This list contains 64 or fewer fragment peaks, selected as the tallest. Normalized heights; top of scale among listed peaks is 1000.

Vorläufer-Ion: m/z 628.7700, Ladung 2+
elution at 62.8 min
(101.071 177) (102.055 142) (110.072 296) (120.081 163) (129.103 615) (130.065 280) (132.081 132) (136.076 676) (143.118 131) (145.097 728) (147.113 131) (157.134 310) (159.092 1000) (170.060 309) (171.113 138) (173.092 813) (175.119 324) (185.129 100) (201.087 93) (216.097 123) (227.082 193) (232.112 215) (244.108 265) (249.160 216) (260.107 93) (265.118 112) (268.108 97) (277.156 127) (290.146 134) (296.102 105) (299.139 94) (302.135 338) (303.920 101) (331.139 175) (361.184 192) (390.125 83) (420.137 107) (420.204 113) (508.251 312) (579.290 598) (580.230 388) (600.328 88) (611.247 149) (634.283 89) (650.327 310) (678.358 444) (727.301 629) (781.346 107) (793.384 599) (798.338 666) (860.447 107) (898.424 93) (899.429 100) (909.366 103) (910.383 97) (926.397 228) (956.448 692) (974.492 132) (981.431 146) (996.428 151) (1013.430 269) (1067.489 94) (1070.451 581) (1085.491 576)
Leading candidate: WGSQAFC[+57.0215]NMR - confident
PTMs: carbamidomethylation on C7
Molecular formula: C53H77N17O15S2
Monoisotopic mass: 1255.5226 Da
Precursor error: +2.2 ppm
Matched intensity: 30%
Backbone bonds with an ion: 8 of 9
Source protein: Cytoplasmic aconitate hydratase (Aco1, P28271)
Residues: 159-168
Organism: Mus musculus
Stretches of unproven order: N8-M9
Fragment ions: 101.071 [Q immonium]; 120.081 [F immonium]; 159.092 [W immonium]; 175.119 [y1]; 244.108 [b2]; 331.139 [b3]; 420.204 [y3]; 580.230 [y4]; 727.301 [y5]; 798.338 [y6]; 909.366 [y7-NH3]; 926.397 [y7]; 1013.430 [y8]; 1070.451 [y9]
Probably co-isolated: TAEYDVAFGER (2+, m/z 629.29): 173.092 [b2]; 302.135 [b3]; 361.184 [y3]; 508.251 [y4]; 579.290 [y5]; 678.358 [y6]; 793.384 [y7]; 956.448 [y8]; 1085.491 [y9]

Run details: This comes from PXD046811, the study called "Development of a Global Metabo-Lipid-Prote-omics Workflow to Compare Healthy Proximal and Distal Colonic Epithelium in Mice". Species sampled: Mus musculus. MTBE/MeOH/NH4Cl extraction; protein pellet lysed in urea, reduced, alkylated, trypsin digested, C18 desalted; nanoLC Q Exactive HF-X, DDA, positive mode. Sample conditions: genotype: wild type; health: healthy. Digested with trypsin. MS/MS on Q Exactive HF-X, fragmentation by HCD.